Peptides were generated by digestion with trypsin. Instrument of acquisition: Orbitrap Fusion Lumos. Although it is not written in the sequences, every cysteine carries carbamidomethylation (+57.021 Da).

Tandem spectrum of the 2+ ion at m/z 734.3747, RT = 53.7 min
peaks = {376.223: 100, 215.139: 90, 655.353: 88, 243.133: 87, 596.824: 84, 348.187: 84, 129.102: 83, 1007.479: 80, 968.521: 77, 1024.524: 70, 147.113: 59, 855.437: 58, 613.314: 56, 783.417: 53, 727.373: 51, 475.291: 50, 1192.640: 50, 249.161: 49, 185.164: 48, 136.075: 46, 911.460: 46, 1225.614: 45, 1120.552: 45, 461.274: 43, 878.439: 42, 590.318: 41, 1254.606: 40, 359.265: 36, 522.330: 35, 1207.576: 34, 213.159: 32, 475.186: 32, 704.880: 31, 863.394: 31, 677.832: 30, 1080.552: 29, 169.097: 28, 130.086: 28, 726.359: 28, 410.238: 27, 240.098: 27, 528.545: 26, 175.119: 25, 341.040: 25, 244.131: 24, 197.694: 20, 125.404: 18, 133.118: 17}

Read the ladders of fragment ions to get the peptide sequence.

Precursor m/z = 734.3747, charge = 2+, neutral mass = 1466.735 Da.

y ions in order from the C-terminus, measured from water plus a proton (19.018):
y1 147.113: +128.095 = K
y3 348.187: +201.074 = a gap that may be N + S (this step gives no order)
y4 461.274: +113.087 = L/I
y5 590.318: +129.044 = E
y6 727.373: +137.055 = H
y7 855.437: +128.064 = Q
y8 968.521: +113.084 = L/I
y10 1225.614: +257.093 = a gap that may be C(+57.02) + P, or E + Q (this step gives no order)
Gap between the last y ion and the whole peptide (MH+): 242.13 = a gap that may be E + L/I, or K + N (this step gives no order)

b-ion ladder, read starting at the N-terminus, from a single proton (1.007):
b2 243.133: +242.126 = a gap that may be E + L/I, or K + N (this step gives no order)
b ion 613.314: +370.181 = residues not identified by this step
b ion 878.439: +265.125 = a gap that may be H + Q (this step gives no order)
b ion 1007.479: +129.040 = E
b ion 1120.552: +113.073 = L/I
b ion 1207.576: +87.024 = S
How far from the last b ion to MH+ minus water? 242.16 = a gap that may be K + N (this step gives no order)

Between the cleavages of b 1207.576 and y 147.113, by the precursor mass: 114.06 = N

Reading, N- to C-terminus: (242.126 Da)(257.093 Da)LQHELSNK (unresolved stretches are given as masses). I and L are not distinguished.

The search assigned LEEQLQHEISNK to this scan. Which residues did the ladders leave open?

LE weighs 242.127, for the gap of 242.126.
EQ weighs 257.101, for the gap of 257.093.
Total: 1466.737 Da calculated, 1466.735 Da from the precursor.

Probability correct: 99%
What each peak is: 215.139 = a2 | 243.133 = b2 | 348.187 = y3 | 129.102 = y1-H2O | 1007.479 = b8 | 968.521 = y8 | 147.113 = y1 | 855.437 = y7 | 613.314 = b5 | 727.373 = y6 | 1225.614 = y10 | 1120.552 = b9 | 461.274 = y4 | 878.439 = b7 | 590.318 = y5 | 1207.576 = b10 | 677.832 = y11^2 | 130.086 = y1-NH3 | 244.131 = y2-NH3